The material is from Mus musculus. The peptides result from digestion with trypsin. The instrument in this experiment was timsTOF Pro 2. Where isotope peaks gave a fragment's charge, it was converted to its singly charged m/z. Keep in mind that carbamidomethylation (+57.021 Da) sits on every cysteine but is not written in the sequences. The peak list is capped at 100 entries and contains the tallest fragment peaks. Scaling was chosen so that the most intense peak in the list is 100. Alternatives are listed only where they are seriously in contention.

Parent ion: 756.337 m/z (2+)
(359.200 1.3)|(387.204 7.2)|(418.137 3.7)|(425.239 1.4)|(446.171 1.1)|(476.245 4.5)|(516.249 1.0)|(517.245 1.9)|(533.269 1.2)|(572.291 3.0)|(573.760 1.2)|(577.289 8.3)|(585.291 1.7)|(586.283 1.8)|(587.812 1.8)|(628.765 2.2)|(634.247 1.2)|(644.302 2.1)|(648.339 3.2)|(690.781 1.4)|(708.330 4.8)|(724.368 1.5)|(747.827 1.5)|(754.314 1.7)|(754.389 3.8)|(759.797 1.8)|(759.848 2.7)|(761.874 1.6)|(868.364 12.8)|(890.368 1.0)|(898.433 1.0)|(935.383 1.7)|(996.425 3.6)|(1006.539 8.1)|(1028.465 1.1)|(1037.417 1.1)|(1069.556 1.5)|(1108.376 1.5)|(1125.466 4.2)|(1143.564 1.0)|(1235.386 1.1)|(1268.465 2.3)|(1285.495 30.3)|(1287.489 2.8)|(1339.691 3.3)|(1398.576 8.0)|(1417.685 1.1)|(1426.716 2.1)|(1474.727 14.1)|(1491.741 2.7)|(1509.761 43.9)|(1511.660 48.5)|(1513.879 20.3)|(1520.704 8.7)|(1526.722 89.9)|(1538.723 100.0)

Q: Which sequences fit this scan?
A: ILCEQCMTSNQK
Confidence in the match: 99%
Competing matches: -

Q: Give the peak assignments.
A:
387.204,b3
476.245,y4
516.249,b4
577.289,y5
634.247,y10-H2O++
644.302,b5
690.781,y11-H2O++
708.330,y6
747.827,precursor-NH3++
868.364,y7
935.383,b7
996.425,y8
1125.466,y9
1268.465,y10-NH3
1285.495,y10
1398.576,y11
1511.660,precursor

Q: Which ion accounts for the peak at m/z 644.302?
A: For m/z 644.302, the assignment is b5: the first 5 residues (ILCEQ), charge 1+.